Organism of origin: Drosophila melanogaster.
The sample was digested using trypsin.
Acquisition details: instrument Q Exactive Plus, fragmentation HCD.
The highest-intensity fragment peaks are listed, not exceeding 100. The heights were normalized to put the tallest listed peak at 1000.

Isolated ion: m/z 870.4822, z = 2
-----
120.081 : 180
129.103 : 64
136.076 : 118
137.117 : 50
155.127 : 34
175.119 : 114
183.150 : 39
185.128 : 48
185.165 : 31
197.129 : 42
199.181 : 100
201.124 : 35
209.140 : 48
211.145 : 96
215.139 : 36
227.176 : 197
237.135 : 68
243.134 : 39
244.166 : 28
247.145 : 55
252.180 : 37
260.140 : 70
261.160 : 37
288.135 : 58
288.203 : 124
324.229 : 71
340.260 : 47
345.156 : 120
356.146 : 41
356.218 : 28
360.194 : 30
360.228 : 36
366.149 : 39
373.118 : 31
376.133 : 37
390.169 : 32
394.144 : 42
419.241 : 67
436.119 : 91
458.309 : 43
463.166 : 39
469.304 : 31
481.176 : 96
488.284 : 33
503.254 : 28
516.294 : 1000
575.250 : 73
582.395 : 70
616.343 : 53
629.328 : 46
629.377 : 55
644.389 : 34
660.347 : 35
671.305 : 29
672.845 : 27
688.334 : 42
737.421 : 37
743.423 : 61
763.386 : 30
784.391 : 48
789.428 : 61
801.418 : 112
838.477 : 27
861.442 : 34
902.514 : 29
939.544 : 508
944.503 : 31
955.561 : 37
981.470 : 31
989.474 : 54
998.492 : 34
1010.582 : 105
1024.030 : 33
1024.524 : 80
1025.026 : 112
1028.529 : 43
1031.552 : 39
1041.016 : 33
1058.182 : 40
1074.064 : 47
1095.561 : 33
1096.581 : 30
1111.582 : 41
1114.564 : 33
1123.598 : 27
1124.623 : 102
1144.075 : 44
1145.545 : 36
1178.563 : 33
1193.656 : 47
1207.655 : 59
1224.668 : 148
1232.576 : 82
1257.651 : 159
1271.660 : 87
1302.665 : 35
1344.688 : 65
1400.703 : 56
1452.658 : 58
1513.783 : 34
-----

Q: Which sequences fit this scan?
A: ILLEM[Oxidation]NAPVNIPPFR
Confidence: 99%

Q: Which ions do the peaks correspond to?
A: 120.081 (imm F), 175.119 (y_1+), 183.150 (int. IP-CO), 197.129 (int. PV), 199.181 (a_2+), 211.145 (int. IP), 215.139 (int. LE-CO), 227.176 (b_2+), 243.134 (int. LE), 340.260 (b_3+), 356.218 (int. LLE), 390.169 (int. LEM[Oxidation]), 419.241 (y_3+), 469.304 (b_4+), 503.254 (int. LLEM[Oxidation]), 516.294 (y_4+), 616.343 (b_5+), 629.377 (y_5+), 737.421 (b_7-CH4SO+), 743.423 (y_6+), 784.391 (b_7-NH3+), 801.418 (b_7+), 838.477 (precursor-CH4SO++), 939.544 (y_8+), 1010.582 (y_9+), 1111.582 (b_10+), 1124.623 (y_10+), 1207.655 (y_11-CH4SO+), 1224.668 (b_11+), 1271.660 (y_11+), 1400.703 (y_12+), 1513.783 (y_13+)
Further peaks fit a co-eluting peptide: HVILGTQQFKPHEFATQINLSM[Oxidation]DNAWGILR (4+), giving 237.135 (b_2+), 288.203 (y_2+), 458.309 (y_4+), 644.389 (y_5+), 944.503 (y_8+), 1178.563 (y_10+)